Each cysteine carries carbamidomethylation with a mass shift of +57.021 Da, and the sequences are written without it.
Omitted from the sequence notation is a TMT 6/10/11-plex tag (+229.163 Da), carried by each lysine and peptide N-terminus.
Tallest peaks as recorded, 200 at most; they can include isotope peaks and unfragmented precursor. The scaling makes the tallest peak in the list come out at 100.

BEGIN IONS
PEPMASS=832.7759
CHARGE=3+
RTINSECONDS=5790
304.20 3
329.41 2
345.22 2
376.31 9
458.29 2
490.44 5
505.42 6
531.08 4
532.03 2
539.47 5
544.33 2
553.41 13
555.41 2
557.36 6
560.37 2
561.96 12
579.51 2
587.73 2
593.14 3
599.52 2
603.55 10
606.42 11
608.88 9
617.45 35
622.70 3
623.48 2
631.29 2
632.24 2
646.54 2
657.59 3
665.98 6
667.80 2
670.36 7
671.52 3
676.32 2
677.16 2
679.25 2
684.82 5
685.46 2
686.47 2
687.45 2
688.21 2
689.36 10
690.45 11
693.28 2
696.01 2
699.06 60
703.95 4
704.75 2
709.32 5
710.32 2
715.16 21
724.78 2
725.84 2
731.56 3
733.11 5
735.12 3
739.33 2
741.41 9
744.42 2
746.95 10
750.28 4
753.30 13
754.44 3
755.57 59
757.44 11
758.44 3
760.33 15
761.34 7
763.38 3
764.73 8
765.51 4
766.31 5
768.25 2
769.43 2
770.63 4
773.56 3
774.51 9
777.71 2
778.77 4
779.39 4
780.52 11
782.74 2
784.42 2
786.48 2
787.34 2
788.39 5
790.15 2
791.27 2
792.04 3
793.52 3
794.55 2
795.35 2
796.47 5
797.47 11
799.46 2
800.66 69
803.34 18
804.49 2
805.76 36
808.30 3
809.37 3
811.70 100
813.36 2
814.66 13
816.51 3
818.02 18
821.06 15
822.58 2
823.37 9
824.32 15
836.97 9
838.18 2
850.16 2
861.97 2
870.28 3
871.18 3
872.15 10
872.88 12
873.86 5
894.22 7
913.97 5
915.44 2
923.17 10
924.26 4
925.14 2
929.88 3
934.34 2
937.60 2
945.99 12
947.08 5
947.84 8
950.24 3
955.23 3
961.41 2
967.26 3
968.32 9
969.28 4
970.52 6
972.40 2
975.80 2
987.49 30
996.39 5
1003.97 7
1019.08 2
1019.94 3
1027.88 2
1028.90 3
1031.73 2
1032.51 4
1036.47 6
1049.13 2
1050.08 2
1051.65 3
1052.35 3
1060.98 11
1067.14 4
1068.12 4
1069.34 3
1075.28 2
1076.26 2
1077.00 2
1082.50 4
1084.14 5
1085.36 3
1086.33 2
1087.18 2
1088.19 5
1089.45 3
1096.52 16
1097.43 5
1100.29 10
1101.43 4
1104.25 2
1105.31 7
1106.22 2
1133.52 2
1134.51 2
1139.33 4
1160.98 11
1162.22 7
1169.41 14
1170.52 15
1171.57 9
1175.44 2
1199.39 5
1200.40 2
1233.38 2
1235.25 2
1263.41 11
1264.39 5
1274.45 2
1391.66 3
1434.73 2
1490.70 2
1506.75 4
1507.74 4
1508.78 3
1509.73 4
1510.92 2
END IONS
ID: DLVLSPNHQYLYAM(+15.99)TEK - 0.99
Mods: oxidation on M14
Elemental formula: C107[13C]8H180N24[15N]2O33S
Monoisotopic mass: 2495.3136 Da
Mass error: -3.1 ppm
Bond coverage: 13 of 16
From protein: Plexin-A1 (PLXNA1, Q9UIW2)
Position in protein: 489-505
Neutral mass: 2495.306 Da
What each peak is: b_10++ 699.06, b_11++ 755.57, b_9++ 617.45, y_6 987.49, y_5 824.32, b_8++ 553.41, y_4 753.30, b_14++ 945.99, b_13++ 872.88, b_5 757.44, b_16++ 1060.98, y_8 1263.41, y_3 606.42, y_7 1100.29, y_1 376.31, b_7 968.32, b_12++ 836.97, y_10++ 764.73, b_4 670.36, b_3 557.36, y_8 M+1 1264.39, b_7 M+1 969.28, b_11 1509.73, y_7 M+1 1101.43, b_5 M+1 758.44, y_9 1391.66, y_4 M+1 754.44, b_4 M+1 671.52, b_11 M+1 1510.92, b_2 458.29

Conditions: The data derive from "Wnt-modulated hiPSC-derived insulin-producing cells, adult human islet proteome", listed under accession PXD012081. In terms of species, the sample is from Homo sapiens. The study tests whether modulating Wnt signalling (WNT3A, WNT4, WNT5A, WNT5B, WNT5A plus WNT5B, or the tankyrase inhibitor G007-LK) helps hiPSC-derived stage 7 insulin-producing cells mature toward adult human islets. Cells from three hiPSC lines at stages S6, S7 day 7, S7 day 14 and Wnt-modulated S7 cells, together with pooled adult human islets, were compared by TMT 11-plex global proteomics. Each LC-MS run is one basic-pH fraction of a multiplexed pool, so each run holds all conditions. Sample conditions: run type: fraction series; material: hiPSC-derived pancreatic endocrine cells and adult pancreatic islets (mixed in TMT pool); extract: basic pH reversed-phase peptide fraction. Digestion of the proteins employed trypsin. Acquisition: CID on Orbitrap Fusion. MS2 resolution: low (0.5 m/z tolerance).